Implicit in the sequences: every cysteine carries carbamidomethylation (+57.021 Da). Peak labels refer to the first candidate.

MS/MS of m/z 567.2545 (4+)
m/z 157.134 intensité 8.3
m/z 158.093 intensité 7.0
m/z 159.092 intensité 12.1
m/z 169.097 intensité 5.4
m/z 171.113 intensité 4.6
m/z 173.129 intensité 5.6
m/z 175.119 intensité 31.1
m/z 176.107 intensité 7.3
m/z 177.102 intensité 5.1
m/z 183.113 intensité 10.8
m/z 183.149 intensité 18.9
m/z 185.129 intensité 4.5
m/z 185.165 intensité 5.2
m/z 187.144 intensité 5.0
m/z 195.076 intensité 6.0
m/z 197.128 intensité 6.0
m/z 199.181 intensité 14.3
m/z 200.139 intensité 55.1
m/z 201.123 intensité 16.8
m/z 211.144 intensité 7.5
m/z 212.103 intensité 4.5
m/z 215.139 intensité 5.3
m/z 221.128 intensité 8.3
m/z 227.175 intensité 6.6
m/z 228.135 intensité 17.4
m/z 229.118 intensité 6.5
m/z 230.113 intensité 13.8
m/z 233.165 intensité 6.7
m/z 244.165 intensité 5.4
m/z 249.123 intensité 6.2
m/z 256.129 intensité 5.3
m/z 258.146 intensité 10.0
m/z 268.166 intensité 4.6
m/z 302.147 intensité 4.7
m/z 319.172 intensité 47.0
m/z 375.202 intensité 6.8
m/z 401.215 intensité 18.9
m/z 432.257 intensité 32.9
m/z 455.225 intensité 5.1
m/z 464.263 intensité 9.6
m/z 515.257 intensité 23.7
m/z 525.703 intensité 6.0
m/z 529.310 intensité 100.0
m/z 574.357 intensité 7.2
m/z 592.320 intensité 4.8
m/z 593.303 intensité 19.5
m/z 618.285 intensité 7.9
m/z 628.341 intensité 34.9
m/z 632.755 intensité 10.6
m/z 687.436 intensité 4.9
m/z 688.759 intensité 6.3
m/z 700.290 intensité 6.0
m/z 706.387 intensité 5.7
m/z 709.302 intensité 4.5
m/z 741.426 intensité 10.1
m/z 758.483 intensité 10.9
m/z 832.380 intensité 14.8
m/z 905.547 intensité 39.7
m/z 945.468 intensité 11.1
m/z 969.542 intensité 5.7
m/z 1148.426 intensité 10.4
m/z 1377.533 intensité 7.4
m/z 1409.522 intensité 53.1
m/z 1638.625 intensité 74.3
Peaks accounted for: 158.09 y1-NH3, 175.12 y1, 212.10 b2-H2O, 230.11 b2, 258.15 IGS internal, 268.17 PIG internal, 302.15 y3-NH3, 319.17 y3, 432.26 y4, 529.31 y5, 1148.43 b9, 1638.63 b13
Suggested sequence: TQPYDVYDQVEFDVPIGSR with a calcium ion in place of two protons (+37.947 Da); the site is not settled
Est. probability: 40%
Runners-up: something unlisted, 60%
Measured neutral mass: 2264.989 Da

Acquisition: Taxonomy: Mus musculus. Recorded for this sample: strain: NOD; material: pancreatic islets. Proteins were subjected to digestion with trypsin. Acquired on timsTOF. Fragments with a clear isotope pattern were recalculated as singly charged ions.